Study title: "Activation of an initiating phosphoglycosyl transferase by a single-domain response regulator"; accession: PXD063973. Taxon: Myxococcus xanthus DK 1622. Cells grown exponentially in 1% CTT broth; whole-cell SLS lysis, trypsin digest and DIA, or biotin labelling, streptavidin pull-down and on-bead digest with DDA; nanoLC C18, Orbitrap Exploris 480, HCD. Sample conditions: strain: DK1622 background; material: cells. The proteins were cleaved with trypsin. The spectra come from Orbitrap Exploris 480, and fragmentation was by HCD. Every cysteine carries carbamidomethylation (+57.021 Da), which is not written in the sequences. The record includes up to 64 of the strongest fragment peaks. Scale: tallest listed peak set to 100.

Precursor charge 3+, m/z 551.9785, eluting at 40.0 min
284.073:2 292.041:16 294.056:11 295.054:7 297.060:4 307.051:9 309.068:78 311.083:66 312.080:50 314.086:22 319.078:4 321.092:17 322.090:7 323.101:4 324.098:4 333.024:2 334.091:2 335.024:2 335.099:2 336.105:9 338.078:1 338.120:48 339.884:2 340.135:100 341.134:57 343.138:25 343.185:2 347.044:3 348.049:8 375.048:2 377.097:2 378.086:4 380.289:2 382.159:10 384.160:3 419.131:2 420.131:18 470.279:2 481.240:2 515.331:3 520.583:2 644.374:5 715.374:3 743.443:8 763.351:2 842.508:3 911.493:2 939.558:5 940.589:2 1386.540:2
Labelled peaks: 743.443 [y6] | 939.558 [y8] | 644.374 [y5] | 842.508 [y7] | 515.331 [y4] | 715.374 [b6] | 470.279 [y8^2+] | 911.493 [b8]
Sequence: VFEPELPVVENILR
Match confidence: 75%
Also possible: something unlisted (25%)